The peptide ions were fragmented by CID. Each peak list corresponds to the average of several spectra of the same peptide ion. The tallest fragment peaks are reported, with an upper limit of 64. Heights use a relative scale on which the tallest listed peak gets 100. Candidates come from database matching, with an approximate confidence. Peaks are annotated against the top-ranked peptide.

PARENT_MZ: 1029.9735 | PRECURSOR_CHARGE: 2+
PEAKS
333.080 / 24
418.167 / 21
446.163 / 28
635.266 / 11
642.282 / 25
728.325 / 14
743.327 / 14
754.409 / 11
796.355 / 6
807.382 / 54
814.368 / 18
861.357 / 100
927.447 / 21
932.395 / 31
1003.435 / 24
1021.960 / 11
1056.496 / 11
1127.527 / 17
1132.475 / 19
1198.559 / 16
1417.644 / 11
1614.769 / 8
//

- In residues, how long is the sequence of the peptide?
  Residues: 20.

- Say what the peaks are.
  635.27 = y6, 861.36 = y8, 932.40 = y9, 1003.44 = y10, 1132.48 = y11, 1417.64 = y14, 807.38 = y16²⁺, 333.08 = b3, 446.16 = b4, 642.28 = b6, 743.33 = b7, 814.37 = b8, 927.45 = b9, 1056.50 = b10, 1127.53 = b11, 1198.56 = b12, 796.36 = b8-H2O, 418.17 = a4

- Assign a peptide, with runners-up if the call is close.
  DC(cam)GLPVTALEAAPEGSSDNR (very strong, 99%)

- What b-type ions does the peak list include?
  b3, b4, b6, b7, b8, b9, b10, b11 and b12.